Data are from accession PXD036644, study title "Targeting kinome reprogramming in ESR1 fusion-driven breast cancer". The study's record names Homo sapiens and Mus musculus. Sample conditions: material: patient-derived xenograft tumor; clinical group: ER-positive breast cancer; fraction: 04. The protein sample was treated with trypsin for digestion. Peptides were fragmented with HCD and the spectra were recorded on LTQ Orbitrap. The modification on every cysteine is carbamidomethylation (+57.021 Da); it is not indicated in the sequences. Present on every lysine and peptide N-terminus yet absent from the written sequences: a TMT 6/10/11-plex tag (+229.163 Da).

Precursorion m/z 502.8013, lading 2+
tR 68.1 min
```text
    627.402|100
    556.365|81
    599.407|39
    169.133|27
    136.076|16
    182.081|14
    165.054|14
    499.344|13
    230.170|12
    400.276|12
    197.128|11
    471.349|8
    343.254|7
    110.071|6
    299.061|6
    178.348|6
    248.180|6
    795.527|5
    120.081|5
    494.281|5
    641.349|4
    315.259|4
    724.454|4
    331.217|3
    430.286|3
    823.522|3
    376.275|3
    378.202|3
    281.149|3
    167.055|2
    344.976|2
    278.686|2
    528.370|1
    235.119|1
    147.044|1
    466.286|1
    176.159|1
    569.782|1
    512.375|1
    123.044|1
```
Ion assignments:
y1: 182.08
y2: 281.15
y3: 378.20
b1: 343.25
b2: 400.28
b3: 499.34
b4: 556.37
b5: 627.40
b6: 724.45
b7: 823.52
a1: 315.26
a3: 471.35
a4: 528.37
a5: 599.41
a7: 795.53
int. PV-CO: 169.13
int. PV: 197.13
immonium Y: 136.08
whole tag: 230.17
Top hit: IGVGAPVY (0.99)
Chemical formula: C45[13C]4H78N9[15N]O12; Theoretical neutral mass: 1003.5905 Da; Matched intensity: 83%; Backbone bonds with an ion: 7 of 7; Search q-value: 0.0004; Measured neutral mass: 1003.588 Da; Order not fixed by the main ion series: none